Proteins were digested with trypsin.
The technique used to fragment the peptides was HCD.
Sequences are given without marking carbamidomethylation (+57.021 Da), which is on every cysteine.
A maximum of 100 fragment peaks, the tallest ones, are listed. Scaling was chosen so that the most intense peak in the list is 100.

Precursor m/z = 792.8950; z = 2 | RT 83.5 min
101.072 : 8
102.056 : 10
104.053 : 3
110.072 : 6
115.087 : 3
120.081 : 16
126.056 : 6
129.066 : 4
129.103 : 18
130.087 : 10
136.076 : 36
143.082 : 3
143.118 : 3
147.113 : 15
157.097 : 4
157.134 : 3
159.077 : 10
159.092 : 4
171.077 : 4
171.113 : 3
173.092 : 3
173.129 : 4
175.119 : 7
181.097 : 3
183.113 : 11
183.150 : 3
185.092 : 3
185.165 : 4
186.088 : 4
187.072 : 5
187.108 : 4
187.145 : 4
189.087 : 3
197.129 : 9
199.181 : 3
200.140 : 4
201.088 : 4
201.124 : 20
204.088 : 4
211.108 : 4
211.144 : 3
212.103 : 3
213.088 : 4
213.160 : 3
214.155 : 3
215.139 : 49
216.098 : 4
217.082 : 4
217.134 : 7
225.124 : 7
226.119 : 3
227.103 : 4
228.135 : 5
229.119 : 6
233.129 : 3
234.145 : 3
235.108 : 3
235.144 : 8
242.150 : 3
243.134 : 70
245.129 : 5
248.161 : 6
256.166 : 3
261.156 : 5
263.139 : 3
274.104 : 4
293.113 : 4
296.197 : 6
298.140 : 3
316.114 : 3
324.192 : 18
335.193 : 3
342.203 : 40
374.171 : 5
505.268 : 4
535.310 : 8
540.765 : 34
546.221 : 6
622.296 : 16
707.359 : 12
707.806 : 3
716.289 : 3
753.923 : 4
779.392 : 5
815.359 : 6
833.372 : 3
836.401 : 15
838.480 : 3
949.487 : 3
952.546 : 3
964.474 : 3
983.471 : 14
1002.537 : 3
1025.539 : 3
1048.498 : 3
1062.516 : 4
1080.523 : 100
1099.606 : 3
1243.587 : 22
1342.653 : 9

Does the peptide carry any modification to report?
Yes, record deamidation on Q7.

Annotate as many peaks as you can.
| m/z | ion |
|---|---|
| 147.113 | y1 +K |
| 248.161 | y2 +T |
| 535.310 | y5 +STV |
| 707.359 | y7 +GD |
| 836.401 | y8 +Q(+0.98) |
| 983.471 | y9 +F |
| 1080.523 | y10 +P |
| 540.765 | y10^2 |
| 1243.587 | y11 +Y |
| 622.296 | y11^2 |
| 1342.653 | y12 +V |
| 243.134 | b2 +EI |
| 342.203 | b3 +V |
| 505.268 | b4 +Y |
| 129.103 | y1-H2O |
| 130.087 | y1-NH3 |
| 1062.516 | y10-H2O |
| 225.124 | b2-H2O |
| 324.192 | b3-H2O |
| 102.056 | a1 |
| 215.139 | a2 |
| 159.077 | Q(+0.98)G-CO internal |
| 171.077 | ST-H2O internal |
| 173.129 | TV-CO internal |
| 183.113 | TV-H2O internal |
| 185.165 | IV-CO internal |
| 187.072 | Q(+0.98)G internal |
| 189.087 | ST internal |
| 201.124 | TV internal |
| 213.160 | IV internal |
| 217.134 | PF-CO internal |
| 235.144 | VY-CO internal |
| 245.129 | PF internal |
| 263.139 | VY internal |
| 374.171 | PFQ(+0.98) internal |
| 546.221 | PFQ(+0.98)GD internal |
| 120.081 | imm(F) |
| 136.076 | imm(Y) |

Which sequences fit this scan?
1. EIVYPFQ(+0.98)GDSTVTK: very high, 99%